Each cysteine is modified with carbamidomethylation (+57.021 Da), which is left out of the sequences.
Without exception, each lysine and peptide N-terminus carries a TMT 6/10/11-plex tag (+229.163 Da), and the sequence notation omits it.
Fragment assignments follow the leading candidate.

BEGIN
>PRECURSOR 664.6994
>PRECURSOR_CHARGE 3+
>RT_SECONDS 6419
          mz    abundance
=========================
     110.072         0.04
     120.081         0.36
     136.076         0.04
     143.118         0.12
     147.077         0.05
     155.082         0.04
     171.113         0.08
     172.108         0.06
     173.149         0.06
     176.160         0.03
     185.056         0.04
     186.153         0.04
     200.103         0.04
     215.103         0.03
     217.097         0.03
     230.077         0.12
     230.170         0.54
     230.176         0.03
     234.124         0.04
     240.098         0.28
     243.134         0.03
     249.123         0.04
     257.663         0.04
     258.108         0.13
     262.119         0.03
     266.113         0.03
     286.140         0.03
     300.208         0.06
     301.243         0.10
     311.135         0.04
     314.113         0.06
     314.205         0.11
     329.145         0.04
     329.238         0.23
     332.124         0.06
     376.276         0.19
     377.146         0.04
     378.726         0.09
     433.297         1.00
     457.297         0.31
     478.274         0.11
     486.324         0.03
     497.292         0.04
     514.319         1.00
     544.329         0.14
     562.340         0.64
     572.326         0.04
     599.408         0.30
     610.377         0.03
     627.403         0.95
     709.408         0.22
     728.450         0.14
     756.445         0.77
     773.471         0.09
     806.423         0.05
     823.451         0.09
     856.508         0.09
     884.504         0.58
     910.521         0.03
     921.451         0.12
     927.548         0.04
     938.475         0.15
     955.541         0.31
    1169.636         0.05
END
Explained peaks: 376.276 [y1], 433.297 [y2], 562.340 [y3], 709.408 [y4], 823.451 [y5], 938.475 [y6], 329.238 [b1], 457.297 [b2], 514.319 [b3], 627.403 [b4], 756.445 [b5], 884.504 [b6], 955.541 [b7], 1169.636 [b9], 544.329 [y3-H2O], 806.423 [y5-NH3], 921.451 [y6-NH3], 497.292 [b3-NH3], 610.377 [b4-NH3], 301.243 [a1], 486.324 [a3], 599.408 [a4], 728.450 [a5], 856.508 [a6], 927.548 [a7], 143.118 [internal GL-CO], 171.113 [internal GL], 172.108 [internal QA-CO], 200.103 [internal QA], 215.103 [internal VD], 230.077 [internal DN], 234.124 [internal NF-CO], 240.098 [internal EQ-H2O], 243.134 [internal LE], 258.108 [internal EQ], 262.119 [internal NF], 286.140 [internal AVD], 311.135 [internal EQA-H2O], 329.145 [internal EQA], 377.146 [internal DNF], 120.081 [imm F], 230.170 [intact tag]
Possible peptides:
1. VQGLEQAVDNFEGK | firm, 99%
Mods: only the fixed ones | Calculated mass: 1991.0730 Da | Mass error: +1.7 ppm | Share of listed intensity explained: 89% | Cleavages seen: 13 of 13 | Species: Homo sapiens | Order taken from the database: none

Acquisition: Material from Homo sapiens was analysed. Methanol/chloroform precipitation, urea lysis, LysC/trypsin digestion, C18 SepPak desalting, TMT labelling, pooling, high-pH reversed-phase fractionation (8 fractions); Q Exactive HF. Conditions of this sample: run type: fraction series; material: cells; fraction: 3. Protease: trypsin. The spectra come from Q Exactive HF, and fragmentation was by HCD.